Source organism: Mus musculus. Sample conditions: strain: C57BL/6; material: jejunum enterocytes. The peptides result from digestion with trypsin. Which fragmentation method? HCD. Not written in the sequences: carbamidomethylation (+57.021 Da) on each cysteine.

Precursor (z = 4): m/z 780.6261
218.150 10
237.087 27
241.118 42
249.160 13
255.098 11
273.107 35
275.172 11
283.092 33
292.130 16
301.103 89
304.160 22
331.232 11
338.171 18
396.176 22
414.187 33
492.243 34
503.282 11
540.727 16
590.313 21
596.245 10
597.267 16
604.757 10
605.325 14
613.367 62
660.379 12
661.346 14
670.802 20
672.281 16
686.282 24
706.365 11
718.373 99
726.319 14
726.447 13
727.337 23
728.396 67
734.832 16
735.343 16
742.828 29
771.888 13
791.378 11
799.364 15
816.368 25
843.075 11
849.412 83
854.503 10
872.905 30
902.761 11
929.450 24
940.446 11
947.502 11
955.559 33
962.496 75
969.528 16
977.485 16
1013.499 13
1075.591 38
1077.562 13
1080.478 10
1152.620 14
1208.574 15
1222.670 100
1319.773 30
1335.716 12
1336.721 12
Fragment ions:
mz,ion
718.373,y8
301.103,b2
849.412,y9
962.496,y10
728.396,y14-NH3 2+
1075.591,y11
273.107,a2
283.092,b2-H2O
414.187,b3
396.176,b3-H2O
590.313,y6
672.281,b11-NH3 2+
292.130,YQ internal
661.346,y7
1336.721,y13 isotope
1335.716,y13
331.232,y3
902.761,y25 3+
503.282,y5
218.150,y2
Sequence: (ac)-EELYQGDAFHQADTHIFIIMGASGDLAK, long shot, 35%